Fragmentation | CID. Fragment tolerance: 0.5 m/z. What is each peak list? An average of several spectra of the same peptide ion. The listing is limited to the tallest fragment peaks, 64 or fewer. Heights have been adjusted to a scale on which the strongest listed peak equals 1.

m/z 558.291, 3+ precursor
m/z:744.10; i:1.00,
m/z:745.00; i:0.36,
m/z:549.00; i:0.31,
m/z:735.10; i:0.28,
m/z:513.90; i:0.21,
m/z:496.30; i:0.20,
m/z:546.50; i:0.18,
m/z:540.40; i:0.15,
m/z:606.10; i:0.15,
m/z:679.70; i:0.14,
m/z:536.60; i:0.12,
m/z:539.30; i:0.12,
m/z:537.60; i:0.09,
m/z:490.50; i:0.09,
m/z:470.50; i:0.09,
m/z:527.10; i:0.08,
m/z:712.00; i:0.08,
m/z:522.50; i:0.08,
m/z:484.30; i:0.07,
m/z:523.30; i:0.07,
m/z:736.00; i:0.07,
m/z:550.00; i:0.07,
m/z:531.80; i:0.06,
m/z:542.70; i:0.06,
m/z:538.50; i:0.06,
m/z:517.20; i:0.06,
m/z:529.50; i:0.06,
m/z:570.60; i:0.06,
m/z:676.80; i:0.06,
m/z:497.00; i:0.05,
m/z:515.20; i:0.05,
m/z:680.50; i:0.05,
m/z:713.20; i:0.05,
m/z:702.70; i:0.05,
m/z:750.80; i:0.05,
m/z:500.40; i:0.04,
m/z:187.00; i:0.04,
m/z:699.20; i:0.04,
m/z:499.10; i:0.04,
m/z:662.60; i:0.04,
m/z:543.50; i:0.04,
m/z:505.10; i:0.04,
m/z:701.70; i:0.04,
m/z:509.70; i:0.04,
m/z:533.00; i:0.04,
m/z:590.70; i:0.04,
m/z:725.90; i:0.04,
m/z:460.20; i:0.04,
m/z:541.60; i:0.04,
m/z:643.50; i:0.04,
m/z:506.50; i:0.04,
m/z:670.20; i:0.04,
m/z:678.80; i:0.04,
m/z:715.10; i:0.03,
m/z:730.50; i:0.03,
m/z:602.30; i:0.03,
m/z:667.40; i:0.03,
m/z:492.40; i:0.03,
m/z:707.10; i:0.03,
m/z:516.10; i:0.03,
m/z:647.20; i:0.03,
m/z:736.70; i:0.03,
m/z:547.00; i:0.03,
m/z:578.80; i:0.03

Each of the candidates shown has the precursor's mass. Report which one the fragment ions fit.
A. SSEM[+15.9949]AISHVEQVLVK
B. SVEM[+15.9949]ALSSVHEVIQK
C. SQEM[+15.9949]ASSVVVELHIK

Pick B, SVEM[+15.9949]ALSSVHEVIQK.

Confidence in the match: firm
Fragment matches:
y8++: 470.50
y13+++: 496.30
y9++: 513.90
y11++: 606.10
y12++: 679.70
y13-H2O++: 735.10
y13++: 744.10